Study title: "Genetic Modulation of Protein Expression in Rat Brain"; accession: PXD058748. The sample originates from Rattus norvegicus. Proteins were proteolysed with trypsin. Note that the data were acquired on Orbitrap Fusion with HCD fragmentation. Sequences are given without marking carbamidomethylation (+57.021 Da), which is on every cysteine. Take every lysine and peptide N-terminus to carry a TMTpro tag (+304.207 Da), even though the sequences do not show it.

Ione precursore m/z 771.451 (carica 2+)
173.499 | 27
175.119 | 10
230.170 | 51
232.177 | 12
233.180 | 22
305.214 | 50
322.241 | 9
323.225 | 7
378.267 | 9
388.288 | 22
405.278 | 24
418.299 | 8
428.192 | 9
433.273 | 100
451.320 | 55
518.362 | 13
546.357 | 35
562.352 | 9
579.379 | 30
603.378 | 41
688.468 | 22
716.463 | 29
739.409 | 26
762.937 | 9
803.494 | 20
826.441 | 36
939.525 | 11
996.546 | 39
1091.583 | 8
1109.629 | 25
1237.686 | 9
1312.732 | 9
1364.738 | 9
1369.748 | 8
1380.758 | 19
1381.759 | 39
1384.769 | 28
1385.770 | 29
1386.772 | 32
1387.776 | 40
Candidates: {"QLGLSCQK": "99%"}
Mods: only the fixed ones
Elemental formula: C54[13C]14H118N14[15N]4O19S
Calculated mass: 1540.8892 Da
Explained intensity: 59%
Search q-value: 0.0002
Precursor neutral mass: 1540.887 Da
Residues the ladder does not order: none
Assigned peaks: 433.273 -> b1; 451.320 -> y1; 305.214 -> intact tag; 603.378 -> b3; 996.546 -> y6; 826.441 -> y4; 546.357 -> b2; 579.379 -> y2; 716.463 -> b4; 739.409 -> y3; 1109.629 -> y7; 405.278 -> a1; 688.468 -> a4; 803.494 -> b5; 518.362 -> a2; 939.525 -> y5; 562.352 -> y2-NH3; 762.937 -> prec-NH3²⁺; 1091.583 -> b7